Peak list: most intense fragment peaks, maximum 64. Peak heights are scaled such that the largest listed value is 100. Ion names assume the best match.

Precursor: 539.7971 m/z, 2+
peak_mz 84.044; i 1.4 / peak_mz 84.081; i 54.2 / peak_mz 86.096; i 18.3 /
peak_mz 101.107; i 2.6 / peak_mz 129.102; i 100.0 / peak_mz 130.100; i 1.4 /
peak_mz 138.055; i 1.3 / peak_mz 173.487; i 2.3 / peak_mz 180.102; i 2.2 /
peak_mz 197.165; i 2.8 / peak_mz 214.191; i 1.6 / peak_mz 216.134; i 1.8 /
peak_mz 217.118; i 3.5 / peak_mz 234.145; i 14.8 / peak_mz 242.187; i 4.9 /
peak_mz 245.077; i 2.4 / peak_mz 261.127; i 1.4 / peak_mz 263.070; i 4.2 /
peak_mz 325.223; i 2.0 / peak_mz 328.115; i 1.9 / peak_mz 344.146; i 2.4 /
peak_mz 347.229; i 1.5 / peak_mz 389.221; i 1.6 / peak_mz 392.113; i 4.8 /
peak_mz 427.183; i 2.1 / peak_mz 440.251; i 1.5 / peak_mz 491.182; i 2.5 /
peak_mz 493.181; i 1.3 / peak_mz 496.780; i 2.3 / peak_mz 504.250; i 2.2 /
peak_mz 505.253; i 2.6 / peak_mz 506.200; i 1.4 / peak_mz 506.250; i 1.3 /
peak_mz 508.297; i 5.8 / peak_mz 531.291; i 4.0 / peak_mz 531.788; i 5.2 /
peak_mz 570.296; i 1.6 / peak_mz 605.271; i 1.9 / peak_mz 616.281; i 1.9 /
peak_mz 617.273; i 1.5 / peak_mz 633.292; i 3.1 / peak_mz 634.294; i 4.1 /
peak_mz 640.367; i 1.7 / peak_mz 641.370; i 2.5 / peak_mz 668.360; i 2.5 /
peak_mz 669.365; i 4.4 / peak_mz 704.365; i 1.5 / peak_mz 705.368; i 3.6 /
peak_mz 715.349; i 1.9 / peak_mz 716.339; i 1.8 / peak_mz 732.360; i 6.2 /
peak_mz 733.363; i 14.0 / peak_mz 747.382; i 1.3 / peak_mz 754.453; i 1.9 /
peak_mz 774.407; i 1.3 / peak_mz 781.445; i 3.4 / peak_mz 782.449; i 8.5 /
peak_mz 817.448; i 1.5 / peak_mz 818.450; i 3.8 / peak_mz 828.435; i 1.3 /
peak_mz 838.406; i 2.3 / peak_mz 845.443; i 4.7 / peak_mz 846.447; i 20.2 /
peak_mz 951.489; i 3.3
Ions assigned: imm. K-NH3 (84.08) | imm. L/I (86.10) | y2 (234.15) | b6 (732.36) | b2 (242.19) | b7 (845.44) | y2-NH3 (217.12) | b7-CH4SO (781.45) | b5 (633.29) | a1 (101.11) | b6-CH4SO (668.36) | b4 (504.25) | b3-CH4SO (325.22) | y2-H2O (216.13) | b3 (389.22) | a2 (214.19) | a7 (817.45) | y3 (347.23) | b4-CH4SO (440.25) | a6 (704.37) | imm. E-H2O (84.04)
Suggested sequence: KLM[+15.9949]DEVIKS [secure, 99%]
PTMs: oxidation on M3
Formula: C46H83N11O16S
Explained intensity: 36%
Bonds covered: 6 of 8
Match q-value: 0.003
From protein: Exosome complex component RRP43 (EXOSC8, Q96B26)
Residues: 264-272
Organism: Homo sapiens
Observed mass: 1077.580 Da

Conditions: Species sampled: Homo sapiens. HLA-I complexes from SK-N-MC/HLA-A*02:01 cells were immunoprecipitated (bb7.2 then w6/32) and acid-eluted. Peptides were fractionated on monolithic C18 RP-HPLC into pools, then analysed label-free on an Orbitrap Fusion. Experimental condition: run type: fraction series; strain: SK-N-MC expressing HLA-A*02:01; material: cells; health: Ewing sarcoma; treatment: interferon gamma; dose: 100 IU/mL; time: 24 h; extract: HLA class I peptides (bb7.2 immunoprecipitation); fraction: 5. Note that the peptides were measured with no protease digestion. Peptides were fragmented with HCD and the spectra were recorded on Orbitrap Fusion.